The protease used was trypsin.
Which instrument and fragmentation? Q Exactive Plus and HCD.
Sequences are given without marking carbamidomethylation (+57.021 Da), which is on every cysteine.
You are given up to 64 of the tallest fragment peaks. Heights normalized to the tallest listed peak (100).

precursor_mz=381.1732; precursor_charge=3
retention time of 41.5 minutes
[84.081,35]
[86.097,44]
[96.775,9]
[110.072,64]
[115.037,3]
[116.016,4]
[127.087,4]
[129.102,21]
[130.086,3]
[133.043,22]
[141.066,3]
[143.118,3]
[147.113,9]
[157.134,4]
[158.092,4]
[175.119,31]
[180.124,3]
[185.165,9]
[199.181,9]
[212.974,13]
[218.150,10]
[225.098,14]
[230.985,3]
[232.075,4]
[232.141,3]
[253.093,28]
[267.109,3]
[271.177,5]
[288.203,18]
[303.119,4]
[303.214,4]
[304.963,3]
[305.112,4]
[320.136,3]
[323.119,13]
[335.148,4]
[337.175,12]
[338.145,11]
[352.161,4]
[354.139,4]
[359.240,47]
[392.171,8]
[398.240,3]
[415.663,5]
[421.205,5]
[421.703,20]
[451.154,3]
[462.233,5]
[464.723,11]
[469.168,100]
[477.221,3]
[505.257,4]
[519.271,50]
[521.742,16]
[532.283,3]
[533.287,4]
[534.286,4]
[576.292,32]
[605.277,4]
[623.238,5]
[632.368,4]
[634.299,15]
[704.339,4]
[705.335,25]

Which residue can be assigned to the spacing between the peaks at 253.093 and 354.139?
The separation is 101.046, consistent with threonine (T) at residue mass 101.048.

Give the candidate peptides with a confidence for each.
HDTDPGCAIR, 99%

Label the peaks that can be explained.
L/I immonium	86.10
H immonium	110.07
C(cam) immonium	133.04
y1-NH3+	158.09
y1+	175.12
y3++	180.12
a2+	225.10
CA internal	232.08
b2+	253.09
y2-NH3+	271.18
y2+	288.20
b6-H2O++	303.12
y6++	337.18
b3+	354.14
y3+	359.24
b4-H2O+	451.15
b4+	469.17
y4+	519.27
y5+	576.29
b6+	623.24
Probable co-eluting peptide: VAEHAEICGR (3+, m/z 381.19): y2+ 232.14, y3+ 392.17, y4+ 505.26, y5+ 634.30, y6+ 705.34